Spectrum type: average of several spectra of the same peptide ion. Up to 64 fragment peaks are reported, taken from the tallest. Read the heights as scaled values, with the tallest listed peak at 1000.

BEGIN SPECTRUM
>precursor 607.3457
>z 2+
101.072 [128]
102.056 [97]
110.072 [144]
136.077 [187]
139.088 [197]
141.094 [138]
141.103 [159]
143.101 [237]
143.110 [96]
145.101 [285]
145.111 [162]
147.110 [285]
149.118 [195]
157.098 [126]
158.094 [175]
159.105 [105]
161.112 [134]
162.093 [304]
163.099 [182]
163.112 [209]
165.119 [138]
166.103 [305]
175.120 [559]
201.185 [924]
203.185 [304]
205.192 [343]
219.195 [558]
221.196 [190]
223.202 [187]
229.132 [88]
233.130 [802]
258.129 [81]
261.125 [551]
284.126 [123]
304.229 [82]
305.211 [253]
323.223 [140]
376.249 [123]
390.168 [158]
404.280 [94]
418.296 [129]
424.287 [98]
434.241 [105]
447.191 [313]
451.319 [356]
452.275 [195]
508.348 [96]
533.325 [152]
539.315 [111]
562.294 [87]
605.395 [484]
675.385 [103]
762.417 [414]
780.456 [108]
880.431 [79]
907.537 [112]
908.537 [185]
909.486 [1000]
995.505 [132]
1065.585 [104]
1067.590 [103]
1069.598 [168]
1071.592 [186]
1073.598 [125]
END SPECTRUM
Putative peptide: [iTRAQ8plex]-FSLQTSAR (confidence 0.90)
Molecular formula: C46[13C]7H88N15[15N]O16
Calculated monoisotopic mass: 1212.6769 Da
Species: Escherichia coli
Marked peaks:
101.072	Q immonium
158.094	y1-NH3+
175.120	y1+
229.132	y2-NH3+
305.211	intact tag
424.287	a1+
434.241	y4+
452.275	b1+
539.315	b2+
562.294	y5+
675.385	y6+
762.417	y7+
780.456	b4+

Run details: Organism(s): Escherichia coli. For these spectra the fragmentation method was HCD.